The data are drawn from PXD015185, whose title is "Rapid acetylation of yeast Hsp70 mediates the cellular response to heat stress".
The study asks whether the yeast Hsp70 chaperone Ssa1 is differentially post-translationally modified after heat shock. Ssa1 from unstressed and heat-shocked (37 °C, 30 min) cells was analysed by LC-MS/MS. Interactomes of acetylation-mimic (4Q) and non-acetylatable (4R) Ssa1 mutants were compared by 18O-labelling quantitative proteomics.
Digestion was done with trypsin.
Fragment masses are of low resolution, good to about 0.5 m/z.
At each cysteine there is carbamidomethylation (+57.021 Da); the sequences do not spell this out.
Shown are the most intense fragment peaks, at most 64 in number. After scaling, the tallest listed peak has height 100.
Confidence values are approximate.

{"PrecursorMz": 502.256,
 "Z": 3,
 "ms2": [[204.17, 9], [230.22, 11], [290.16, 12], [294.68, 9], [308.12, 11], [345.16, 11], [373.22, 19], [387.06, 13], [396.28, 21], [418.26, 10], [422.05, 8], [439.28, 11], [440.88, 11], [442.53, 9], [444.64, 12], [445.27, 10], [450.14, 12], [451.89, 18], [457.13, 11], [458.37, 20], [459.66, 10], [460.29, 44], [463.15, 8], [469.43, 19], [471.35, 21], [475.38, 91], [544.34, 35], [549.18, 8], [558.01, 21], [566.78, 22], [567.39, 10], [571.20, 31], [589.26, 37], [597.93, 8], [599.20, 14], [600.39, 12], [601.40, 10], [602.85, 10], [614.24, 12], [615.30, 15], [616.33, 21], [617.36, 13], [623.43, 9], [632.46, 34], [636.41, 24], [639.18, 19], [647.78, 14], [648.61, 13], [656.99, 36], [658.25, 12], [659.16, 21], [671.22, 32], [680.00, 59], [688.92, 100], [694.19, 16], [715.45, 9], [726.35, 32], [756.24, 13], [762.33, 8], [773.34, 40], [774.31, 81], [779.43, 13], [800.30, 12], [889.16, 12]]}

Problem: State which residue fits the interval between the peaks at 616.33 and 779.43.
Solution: The gap equals 163.10 and corresponds to tyrosine (Y), which has a residue mass of 163.06.

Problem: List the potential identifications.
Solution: KLNM(+15.99)IYHESPEK 99%

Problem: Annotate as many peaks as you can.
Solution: 373.22 -> y3 | 460.29 -> y4 | 589.26 -> y5 | 726.35 -> y6 | 445.27 -> y7(2+) | 632.46 -> y10(2+) | 688.92 -> y11(2+) | 616.33 -> b5 | 779.43 -> b6 | 615.30 -> b10(2+) | 680.00 -> b11(2+) | 762.33 -> b6-NH3